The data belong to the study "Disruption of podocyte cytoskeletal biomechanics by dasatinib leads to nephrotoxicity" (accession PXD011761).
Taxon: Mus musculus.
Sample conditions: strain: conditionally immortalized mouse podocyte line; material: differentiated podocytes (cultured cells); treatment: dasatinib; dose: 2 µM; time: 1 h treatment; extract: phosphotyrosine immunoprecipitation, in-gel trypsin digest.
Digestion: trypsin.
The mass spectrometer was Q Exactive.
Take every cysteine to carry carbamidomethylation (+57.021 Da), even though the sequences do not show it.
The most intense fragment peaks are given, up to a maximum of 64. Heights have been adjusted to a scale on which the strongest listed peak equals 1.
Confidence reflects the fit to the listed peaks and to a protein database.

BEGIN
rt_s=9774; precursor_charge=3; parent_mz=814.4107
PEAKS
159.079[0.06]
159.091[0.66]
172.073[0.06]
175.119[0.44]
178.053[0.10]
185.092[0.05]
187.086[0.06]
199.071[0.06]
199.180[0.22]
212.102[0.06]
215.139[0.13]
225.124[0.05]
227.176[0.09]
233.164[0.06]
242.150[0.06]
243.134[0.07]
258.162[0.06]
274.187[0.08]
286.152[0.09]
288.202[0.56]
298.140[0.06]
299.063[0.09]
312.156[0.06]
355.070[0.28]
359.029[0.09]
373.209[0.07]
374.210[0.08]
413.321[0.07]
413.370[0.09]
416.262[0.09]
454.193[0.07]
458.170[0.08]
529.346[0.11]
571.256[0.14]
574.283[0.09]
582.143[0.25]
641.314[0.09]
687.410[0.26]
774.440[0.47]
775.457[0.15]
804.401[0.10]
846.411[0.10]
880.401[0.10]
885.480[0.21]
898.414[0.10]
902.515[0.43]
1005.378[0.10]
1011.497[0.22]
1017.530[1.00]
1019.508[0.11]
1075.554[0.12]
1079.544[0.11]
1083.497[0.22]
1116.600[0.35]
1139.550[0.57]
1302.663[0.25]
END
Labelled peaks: {"175.119": "y1 +R", "416.262": "y3 +LQ", "529.346": "y4 +L", "687.410": "y6 +SA", "774.440": "y7 +S", "902.515": "y8 +Q", "1017.530": "y9 +D", "1116.600": "y10 +V", "1302.663": "y11 +W", "227.176": "b2 +IL", "898.414": "b8", "1011.497": "b9 +L", "1139.550": "b10 +Q", "286.152": "y2-NH3", "885.480": "y8-NH3", "880.401": "b8-H2O", "1075.554": "b10-CH4SO", "199.180": "a2", "242.150": "LQ internal", "159.091": "imm W"}
ID: ILNAHM(ox)DSLQWVDQSSALLQR [firm]
PTMs: oxidation on M6 | Elemental formula: C105H169N31O34S | Precursor error: -2.7 ppm | Cleavages seen: 12 of 20 | From protein: Nuclear pore glycoprotein p62 (Nup62, Q63850) | Residues: 481-501 | Order not fixed by the main ion series: N3-S8, S16-A17, L19-Q20